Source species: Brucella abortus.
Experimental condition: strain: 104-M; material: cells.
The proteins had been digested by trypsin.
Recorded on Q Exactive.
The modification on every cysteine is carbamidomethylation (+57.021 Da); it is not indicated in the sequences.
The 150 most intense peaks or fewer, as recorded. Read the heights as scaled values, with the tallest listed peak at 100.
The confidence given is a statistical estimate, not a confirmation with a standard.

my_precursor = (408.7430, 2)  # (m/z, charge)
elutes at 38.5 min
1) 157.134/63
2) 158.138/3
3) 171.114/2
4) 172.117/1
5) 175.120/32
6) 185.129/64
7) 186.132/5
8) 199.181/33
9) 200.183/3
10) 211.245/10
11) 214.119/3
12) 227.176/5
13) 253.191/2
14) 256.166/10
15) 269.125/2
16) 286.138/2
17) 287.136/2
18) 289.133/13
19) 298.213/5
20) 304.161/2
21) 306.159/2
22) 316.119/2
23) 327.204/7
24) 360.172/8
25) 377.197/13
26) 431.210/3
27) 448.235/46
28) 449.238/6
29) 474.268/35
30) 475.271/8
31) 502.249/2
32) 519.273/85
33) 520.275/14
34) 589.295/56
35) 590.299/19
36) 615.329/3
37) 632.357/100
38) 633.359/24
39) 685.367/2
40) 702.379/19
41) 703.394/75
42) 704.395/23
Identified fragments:
y1 +R: 175.120
y2 +M: 306.159
y3 +A: 377.197
y4 +A: 448.235
y5 +A: 519.273
y6 +L: 632.357
y7 +A: 703.394
b2 +IA: 185.129
b3 +L: 298.213
y2-NH3: 289.133
y3-NH3: 360.172
y4-NH3: 431.210
y5-NH3: 502.249
y6-NH3: 615.329
a2: 157.134
internal-AAA: 214.119
internal-ALA: 256.166
internal-ALAA: 327.204
a2 iso1: 158.138
b2 iso1: 186.132
y4 iso1: 449.238
y5 iso1: 520.275
y6 iso1: 633.359
y7 iso1: 704.395
Rank 1: IALAAAMR - 99%
Mods: none
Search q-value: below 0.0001
Residues the ladder does not order: none